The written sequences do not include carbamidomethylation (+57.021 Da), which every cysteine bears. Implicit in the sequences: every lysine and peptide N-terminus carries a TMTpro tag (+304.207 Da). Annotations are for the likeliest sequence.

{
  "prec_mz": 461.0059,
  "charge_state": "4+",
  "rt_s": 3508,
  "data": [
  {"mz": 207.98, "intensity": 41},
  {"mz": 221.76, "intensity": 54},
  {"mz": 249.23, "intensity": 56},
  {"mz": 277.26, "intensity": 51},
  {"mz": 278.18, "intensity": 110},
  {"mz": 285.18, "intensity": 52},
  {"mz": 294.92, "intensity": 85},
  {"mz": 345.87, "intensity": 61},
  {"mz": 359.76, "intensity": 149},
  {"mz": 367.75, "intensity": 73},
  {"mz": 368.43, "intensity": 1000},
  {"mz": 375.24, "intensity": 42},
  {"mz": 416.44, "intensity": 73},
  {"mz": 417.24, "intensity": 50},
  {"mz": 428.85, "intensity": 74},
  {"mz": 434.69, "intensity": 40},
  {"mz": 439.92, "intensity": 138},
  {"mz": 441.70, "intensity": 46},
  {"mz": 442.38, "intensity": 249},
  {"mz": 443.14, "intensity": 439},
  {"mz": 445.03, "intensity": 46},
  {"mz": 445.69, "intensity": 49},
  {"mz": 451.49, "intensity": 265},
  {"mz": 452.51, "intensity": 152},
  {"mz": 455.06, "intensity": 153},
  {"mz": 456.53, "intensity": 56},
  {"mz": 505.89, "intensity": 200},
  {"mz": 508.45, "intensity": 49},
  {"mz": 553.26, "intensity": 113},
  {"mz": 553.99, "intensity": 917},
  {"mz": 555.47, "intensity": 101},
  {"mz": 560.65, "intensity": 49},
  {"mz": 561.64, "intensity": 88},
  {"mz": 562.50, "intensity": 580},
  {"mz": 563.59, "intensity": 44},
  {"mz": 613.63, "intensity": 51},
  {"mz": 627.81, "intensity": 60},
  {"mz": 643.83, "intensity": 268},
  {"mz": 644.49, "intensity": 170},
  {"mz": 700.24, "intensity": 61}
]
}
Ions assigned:
- b1(2+), 221.76
- y2(2+), 294.92
- b3(2+), 359.76
- y3(2+), 368.43
- b4(2+), 416.44
- b1, 442.38
- y1, 451.49
- y5(2+), 505.89
- b6(2+), 553.99
- b2, 555.47
- y6(2+), 562.50
- y7(2+), 643.83
Assignment: HLYICDFHK
Certainty: 0.99
Modifications: only the fixed ones
Calculated monoisotopic mass: 1839.9951 Da
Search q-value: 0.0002
From protein: Histone deacetylase complex subunit SAP30L (SAP30L, Q9HAJ7)
Location: 70-78
Species: Homo sapiens
Neutral mass: 1839.994 Da

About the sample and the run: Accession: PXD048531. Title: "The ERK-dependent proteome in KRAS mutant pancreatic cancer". Taxon: Homo sapiens. Sample details: material: cultured cells; health: pancreatic ductal adenocarcinoma (KRAS mutant); extract: total peptides (global proteome); multiplexed conditions: SCH772984 1 uM vs vehicle (DMSO), 1 h and 24 h; fraction: 16. Proteolytic enzyme: trypsin. Peptides were fragmented with CID and the spectra were recorded on Orbitrap Fusion Lumos. Fragment m/z values are accurate only to about 0.5.